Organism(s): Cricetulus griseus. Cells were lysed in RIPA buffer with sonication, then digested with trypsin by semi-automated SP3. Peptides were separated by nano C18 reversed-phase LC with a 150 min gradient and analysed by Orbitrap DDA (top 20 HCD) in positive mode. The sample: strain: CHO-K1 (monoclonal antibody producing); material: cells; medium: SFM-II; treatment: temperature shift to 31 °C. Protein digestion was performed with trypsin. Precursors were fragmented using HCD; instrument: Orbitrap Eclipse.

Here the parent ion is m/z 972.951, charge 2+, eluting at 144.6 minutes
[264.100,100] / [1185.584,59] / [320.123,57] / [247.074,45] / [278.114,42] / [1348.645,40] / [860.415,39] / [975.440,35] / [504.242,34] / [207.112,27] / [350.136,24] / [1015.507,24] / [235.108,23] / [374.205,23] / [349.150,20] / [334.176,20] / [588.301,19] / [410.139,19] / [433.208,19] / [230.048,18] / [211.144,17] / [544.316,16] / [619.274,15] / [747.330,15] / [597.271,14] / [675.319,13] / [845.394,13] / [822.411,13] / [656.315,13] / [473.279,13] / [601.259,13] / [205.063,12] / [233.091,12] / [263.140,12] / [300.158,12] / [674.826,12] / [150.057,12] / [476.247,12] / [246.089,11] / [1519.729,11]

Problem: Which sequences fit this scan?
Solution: DGFLADQLDPIYVAYNM, 0.99

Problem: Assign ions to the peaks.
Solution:
- 150.057: y(1)+
- 264.100: y(2)+
- 597.271: y(5)+
- 320.123: b(3)+
- 433.208: b(4)+
- 504.242: b(5)+
- 619.274: b(6)+
- 747.330: b(7)+
- 860.415: b(8)+
- 975.440: b(9)+
- 1185.584: b(11)+
- 1348.645: b(12)+
- 246.089: y(2)-H2O+
- 247.074: y(2)-NH3+
- 410.139: y(3)-NH3+
- 601.259: b(6)-H2O+
- 476.247: a(5)+
- 207.112: int. AY-CO
- 211.144: int. PI
- 235.108: int. AY
- 263.140: int. YV
- 278.114: int. YN
- 300.158: int. LAD
- 334.176: int. YVA
- 349.150: int. AYN
- 374.205: int. PIY
- 473.279: int. PIYV
- 544.316: int. PIYVA

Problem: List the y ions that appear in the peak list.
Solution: y1, y2 and y5.

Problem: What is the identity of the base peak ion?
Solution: That's y(2)+ at m/z 264.100, in other words the last 2 residues (NM), charge 1+.

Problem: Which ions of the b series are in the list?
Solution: b3, b4, b5, b6, b7, b8, b9, b11 and b12.

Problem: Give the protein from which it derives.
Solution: Disco-interacting protein 2 homolog C isoform X2 (LOC100754252, A0A9J7JI53), residues 1600 to 1616; number of other genes with the same peptide: 7.